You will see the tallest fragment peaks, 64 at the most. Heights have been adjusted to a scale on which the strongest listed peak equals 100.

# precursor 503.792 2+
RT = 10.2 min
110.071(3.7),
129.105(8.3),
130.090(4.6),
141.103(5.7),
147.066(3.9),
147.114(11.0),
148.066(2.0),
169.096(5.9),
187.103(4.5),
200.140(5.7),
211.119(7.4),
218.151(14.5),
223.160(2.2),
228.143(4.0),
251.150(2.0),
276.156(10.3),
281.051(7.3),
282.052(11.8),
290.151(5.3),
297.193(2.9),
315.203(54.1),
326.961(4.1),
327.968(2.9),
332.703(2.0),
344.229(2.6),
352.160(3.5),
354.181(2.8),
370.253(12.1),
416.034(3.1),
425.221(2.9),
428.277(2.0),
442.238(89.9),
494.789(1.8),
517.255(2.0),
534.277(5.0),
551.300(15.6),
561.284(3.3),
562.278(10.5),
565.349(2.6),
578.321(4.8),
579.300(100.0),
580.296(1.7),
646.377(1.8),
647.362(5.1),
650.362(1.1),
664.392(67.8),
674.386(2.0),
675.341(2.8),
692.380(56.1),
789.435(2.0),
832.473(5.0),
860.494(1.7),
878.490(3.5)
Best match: ARVDHIPAK
Confidence: confident, 99%
Monoisotopic mass: 1005.5720 Da; Explained intensity: 80%; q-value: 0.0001; Source protein: Semen coagulum protein (SVP200, A0A7M1IL81); Organism: Oryctolagus cuniculus; Residues the ladder does not order: A1-R2, V3-D4
Marked peaks:
y1	147.114
y2	218.151
y3	315.203
y5	565.349
b2	228.143
b4	442.238
b5	579.300
b5 2+	290.151
b6	692.380
b7	789.435
y2-H2O	200.140
y3-H2O	297.193
b2-NH3	211.119
b4-NH3	425.221
b5-H2O	561.284
b5-NH3	562.278
b6-H2O	674.386
a5	551.300
a6	664.392
parent-H2O 2+	494.789
internal-PA-CO	141.103
internal-PA	169.096
internal-HI	251.150
internal-VDH	352.160
immonium H	110.071

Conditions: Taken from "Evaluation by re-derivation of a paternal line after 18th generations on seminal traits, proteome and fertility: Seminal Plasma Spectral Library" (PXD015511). The sample under study is from Oryctolagus cuniculus. Recorded for this sample: strain: paternal line R; material: seminal plasma; extract: 1D SDS-PAGE gel slices, in-gel trypsin digest. Proteolysis was carried out with trypsin. The instrument in this experiment was TripleTOF 5600.